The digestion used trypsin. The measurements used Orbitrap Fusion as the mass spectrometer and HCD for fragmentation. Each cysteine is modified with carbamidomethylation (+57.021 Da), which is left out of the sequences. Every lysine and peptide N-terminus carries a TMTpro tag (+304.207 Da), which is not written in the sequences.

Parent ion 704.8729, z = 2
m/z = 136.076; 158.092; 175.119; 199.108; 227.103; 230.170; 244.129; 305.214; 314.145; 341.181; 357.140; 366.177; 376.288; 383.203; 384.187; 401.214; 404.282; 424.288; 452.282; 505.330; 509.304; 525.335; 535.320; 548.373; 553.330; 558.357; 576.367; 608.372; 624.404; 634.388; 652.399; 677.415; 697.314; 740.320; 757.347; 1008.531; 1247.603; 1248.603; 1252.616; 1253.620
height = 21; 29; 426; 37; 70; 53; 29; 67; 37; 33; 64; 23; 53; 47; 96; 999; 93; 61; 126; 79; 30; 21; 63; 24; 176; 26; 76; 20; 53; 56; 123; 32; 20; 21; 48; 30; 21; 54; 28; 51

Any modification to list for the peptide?
No.

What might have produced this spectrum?
1. FTVPGSDPER [confident]

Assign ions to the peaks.
mz,ion
158.092,y1-NH3
175.119,y1
199.108,internal PE-CO
227.103,internal PE
305.214,whole tag
341.181,internal VPGS
357.140,internal PGSD
383.203,y3-H2O
384.187,y3-NH3
401.214,y3
424.288,a1
452.282,b1
525.335,a2
535.320,b2-H2O
553.330,b2
624.404,a3
634.388,b3-H2O
652.399,b3
740.320,y7-NH3
757.347,y7
1008.531,b7

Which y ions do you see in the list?
y1, y3 and y7.

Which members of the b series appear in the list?
b1, b2, b3 and b7.

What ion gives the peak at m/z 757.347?
Ion y7 is the peak at m/z 757.347: the last 7 residues (PGSDPER), charge 1+.